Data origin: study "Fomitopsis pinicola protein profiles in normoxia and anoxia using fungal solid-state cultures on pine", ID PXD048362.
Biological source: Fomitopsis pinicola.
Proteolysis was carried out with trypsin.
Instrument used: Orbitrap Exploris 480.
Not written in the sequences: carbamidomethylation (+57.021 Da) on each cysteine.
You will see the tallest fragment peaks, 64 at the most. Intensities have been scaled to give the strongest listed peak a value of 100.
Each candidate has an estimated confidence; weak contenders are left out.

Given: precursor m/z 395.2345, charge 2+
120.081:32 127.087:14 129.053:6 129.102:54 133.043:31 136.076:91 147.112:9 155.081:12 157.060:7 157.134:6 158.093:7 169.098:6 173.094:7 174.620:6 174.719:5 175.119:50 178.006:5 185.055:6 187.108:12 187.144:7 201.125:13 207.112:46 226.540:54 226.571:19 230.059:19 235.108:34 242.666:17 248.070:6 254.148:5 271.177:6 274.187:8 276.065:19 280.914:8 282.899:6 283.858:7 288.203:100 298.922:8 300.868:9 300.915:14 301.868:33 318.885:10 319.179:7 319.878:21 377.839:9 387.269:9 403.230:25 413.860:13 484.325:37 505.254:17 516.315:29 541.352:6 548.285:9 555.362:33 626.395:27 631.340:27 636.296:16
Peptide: YAAPIVR
How sure: 99%
PTMs: none | Formula: C37H60N10O9 | Share of listed intensity explained: 33% | Cleavages seen: 6 of 6 | Measured neutral mass: 788.454 Da | Order not shown by the fragments: none
Fragment matches: y1 +R at 175.119, y2 +V at 274.187, y3 +I at 387.269, y4 +P at 484.325, y4^2 at 242.666, y5 +A at 555.362, y6 +A at 626.395, b2 +YA at 235.108, y1-NH3 at 158.093, a2 at 207.112, Imm-Y at 136.076